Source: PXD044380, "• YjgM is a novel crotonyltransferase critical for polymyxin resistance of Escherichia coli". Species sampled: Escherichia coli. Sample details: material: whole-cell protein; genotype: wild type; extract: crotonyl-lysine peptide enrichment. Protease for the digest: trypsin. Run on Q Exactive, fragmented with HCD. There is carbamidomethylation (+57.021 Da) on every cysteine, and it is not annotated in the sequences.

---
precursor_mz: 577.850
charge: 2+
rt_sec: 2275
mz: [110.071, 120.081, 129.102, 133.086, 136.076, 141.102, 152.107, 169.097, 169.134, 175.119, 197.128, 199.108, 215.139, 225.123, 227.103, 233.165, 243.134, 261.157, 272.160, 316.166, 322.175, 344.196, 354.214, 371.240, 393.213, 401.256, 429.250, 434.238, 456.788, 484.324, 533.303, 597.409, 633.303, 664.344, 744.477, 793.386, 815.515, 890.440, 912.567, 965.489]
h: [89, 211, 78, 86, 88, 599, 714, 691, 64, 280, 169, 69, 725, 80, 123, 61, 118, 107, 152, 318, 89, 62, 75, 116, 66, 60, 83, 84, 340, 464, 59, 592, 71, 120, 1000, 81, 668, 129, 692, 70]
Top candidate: ELPAFIIK[Crotonyl]R (0.99)
Modifications: crotonylation on K8 | Molecular formula: C56H91N13O13 | Monoisotopic mass: 1153.6859 Da | Share of listed intensity explained: 74% | Bonds covered: 7 of 8 | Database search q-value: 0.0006 | Protein's organism: Escherichia coli | Neutral mass: 1153.685 Da | Order not shown by the fragments: E1-L2
Peak labels:
* 120.081 = imm. F
* 141.102 = int PA-CO
* 169.097 = int PA
* 175.119 = y1
* 215.139 = a2
* 225.123 = b2-H2O
* 243.134 = b2
* 316.166 = int PAF
* 322.175 = b3-H2O
* 354.214 = y2-NH3
* 371.240 = y2
* 393.213 = b4-H2O
* 429.250 = int LPAF
* 456.788 = y7++
* 484.324 = y3
* 597.409 = y4
* 744.477 = y5
* 815.515 = y6
* 912.567 = y7